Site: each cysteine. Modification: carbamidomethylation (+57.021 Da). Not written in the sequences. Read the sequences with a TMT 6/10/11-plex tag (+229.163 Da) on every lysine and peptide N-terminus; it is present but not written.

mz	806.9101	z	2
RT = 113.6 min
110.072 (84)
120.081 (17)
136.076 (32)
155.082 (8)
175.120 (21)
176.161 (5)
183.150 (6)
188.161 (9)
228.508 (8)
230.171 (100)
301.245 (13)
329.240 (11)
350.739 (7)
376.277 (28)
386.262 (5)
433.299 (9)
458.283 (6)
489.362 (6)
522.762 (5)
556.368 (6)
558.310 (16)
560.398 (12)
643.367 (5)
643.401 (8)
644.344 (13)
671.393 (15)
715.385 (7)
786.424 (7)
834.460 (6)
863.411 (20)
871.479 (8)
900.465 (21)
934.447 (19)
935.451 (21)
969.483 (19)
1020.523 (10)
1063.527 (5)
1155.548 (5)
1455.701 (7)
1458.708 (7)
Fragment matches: 175.120 = y1+; 969.483 = y8+; 1155.548 = y10+; 329.240 = b1+; 458.283 = b2+; 644.344 = b4+; 715.385 = b5+; 786.424 = b6+; 900.465 = b7+; 1063.527 = b8+; 301.245 = a1+; 120.081 = imm(F); 136.076 = imm(Y); 230.171 = intact tag
Leading candidate: VEADAANYVFER (confident)
PTMs: only the fixed ones
Elemental formula: C69[13C]4H110N17[15N]O23
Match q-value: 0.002
From protein: Single-stranded DNA-binding protein RIM1, mitochondrial (RIM1, P32445)
Organism: Saccharomyces cerevisiae
Measured neutral mass: 1611.806 Da

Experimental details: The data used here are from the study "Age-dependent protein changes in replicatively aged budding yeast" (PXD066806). The sample is from Saccharomyces cerevisiae. The study asks which nuclear proteins change in abundance in the earliest stages of replicative aging in budding yeast. Nuclei from young daughter cells (about 0-2 generations) and moderately aged mother cells (about 6-7 generations) from mini-chemostat aging devices were compared by TMT proteomics, with 5 biological replicates per group multiplexed together. Sample conditions: strain: BY4743 (diploid); material: isolated nuclei. Proteolysis: trypsin. MS used: Q Exactive.